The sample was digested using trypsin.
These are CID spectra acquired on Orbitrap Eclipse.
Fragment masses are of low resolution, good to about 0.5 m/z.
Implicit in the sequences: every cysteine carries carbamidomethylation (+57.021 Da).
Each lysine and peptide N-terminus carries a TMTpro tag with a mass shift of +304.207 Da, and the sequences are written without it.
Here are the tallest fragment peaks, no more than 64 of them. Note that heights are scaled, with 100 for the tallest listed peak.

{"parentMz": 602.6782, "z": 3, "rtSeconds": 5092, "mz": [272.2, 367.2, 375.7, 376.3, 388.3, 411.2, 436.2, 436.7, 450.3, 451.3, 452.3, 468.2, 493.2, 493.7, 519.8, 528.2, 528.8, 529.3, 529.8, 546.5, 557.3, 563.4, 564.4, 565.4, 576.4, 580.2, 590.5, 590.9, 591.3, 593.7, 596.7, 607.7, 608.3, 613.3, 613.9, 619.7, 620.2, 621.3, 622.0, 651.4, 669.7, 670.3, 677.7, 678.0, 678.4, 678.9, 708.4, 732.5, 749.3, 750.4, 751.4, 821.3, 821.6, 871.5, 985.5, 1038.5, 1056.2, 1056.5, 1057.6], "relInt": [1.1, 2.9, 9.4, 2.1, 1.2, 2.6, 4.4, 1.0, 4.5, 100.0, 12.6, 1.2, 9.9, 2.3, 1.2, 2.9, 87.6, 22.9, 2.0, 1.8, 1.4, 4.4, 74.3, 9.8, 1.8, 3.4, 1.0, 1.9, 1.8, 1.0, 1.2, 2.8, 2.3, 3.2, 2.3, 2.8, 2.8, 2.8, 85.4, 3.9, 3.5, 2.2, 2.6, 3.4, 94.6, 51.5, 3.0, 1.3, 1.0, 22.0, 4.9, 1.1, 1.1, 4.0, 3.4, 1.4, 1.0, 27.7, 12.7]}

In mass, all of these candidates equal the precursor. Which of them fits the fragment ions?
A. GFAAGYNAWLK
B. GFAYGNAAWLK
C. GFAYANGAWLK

Answer A: GFAAGYNAWLK.

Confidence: very strong, 99%
Fragment assignments: y3^2 = 375.7, b6^2 = 436.2, y1 = 451.3, y1 13C = 452.3, b7^2 = 493.2, b8^2 = 528.8, y2 = 564.4, y2 13C = 565.4, y8^2 = 613.9, b9^2 = 622.0, b4 = 651.4, b10^2 = 678.4, b5 = 708.4, y3 = 750.4, y3 13C = 751.4, b6 = 871.5, b7 = 985.5, b8 = 1056.5, b8 13C = 1057.6